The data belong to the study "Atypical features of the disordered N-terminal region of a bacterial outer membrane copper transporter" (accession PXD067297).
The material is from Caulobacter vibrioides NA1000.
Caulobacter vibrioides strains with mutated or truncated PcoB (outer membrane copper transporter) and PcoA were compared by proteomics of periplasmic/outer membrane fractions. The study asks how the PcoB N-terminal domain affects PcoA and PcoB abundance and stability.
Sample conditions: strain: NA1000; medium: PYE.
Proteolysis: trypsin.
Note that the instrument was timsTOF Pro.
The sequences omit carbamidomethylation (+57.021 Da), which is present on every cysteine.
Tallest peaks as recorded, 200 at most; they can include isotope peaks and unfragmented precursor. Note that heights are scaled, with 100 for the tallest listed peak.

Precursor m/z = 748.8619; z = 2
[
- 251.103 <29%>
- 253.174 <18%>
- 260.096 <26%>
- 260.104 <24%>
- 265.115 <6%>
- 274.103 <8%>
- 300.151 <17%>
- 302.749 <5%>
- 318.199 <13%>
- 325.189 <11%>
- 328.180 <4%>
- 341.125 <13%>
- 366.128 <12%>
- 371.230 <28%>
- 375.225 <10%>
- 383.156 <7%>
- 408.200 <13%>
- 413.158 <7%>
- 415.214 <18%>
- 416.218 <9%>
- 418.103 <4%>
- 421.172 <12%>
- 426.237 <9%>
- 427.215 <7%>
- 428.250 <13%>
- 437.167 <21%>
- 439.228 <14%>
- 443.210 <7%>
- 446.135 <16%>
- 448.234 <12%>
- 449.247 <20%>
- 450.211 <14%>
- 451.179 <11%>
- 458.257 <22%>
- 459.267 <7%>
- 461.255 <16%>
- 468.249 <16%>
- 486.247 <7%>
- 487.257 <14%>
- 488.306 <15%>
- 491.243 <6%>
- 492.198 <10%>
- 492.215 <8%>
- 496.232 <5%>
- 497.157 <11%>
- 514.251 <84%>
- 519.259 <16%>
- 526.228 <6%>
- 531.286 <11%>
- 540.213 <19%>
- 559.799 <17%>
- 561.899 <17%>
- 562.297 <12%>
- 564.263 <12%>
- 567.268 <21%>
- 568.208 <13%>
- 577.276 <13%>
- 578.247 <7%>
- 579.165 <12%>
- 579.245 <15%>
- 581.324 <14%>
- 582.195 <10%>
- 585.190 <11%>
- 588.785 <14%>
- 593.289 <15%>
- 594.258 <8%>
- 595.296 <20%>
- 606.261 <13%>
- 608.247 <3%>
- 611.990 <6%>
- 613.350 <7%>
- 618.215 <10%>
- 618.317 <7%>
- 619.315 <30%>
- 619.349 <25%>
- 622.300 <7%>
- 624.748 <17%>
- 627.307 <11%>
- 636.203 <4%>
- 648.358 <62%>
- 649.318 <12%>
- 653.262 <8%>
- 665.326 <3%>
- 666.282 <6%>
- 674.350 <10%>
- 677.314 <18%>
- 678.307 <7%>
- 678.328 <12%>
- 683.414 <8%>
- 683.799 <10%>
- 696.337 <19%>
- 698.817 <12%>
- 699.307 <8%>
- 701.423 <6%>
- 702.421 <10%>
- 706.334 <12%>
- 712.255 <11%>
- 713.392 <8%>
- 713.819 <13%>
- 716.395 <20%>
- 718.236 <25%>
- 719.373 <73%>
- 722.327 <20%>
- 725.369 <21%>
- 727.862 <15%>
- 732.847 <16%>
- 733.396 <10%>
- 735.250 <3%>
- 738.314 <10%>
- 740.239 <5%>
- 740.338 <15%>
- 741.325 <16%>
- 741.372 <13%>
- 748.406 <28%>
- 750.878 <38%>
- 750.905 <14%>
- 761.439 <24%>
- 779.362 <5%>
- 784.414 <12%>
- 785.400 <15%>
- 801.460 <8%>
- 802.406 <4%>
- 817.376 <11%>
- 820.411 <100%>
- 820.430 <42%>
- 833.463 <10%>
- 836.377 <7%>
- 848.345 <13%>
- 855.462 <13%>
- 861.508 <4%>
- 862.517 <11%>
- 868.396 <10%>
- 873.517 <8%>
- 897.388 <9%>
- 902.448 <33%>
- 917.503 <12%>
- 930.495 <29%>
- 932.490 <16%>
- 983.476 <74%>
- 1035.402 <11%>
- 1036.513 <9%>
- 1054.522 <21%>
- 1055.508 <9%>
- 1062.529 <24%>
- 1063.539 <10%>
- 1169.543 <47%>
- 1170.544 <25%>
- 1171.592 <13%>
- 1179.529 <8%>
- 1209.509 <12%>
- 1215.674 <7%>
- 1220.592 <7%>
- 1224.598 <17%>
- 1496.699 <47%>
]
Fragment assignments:
* 531.286 = y4
* 618.317 = y5 +S
* 719.373 = y6 +T
* 820.411 = y7 +T
* 983.476 = y8 +Y
* 1054.522 = y9 +A
* 1169.543 = y10 +D
* 443.210 = b4
* 514.251 = b5 +A
* 677.314 = b6 +Y
* 802.406 = y7-18
* 1036.513 = y9-18
* 496.232 = b5-18
* 649.318 = a6
* 740.338 = parent-17(2+)
* 451.179 = int. DAYT
* 1170.544 = y10 iso1
Best hit: DVLDAYTTSDLQR
Confidence in the match: confident
Next best: none
Modifications: none
Elemental formula: C63H101N17O25
Calculated mass: 1495.7155 Da
Precursor mass error: -4.1 ppm
Share of listed intensity explained: 22%
Cleavages seen: 7 of 12
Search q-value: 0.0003
Source protein: Phosphate-specific transport system accessory protein PhoU homolog (phoU, B8GYG5)
Position in protein: 137-149
Organism: Caulobacter vibrioides
Precursor neutral mass: 1495.709 Da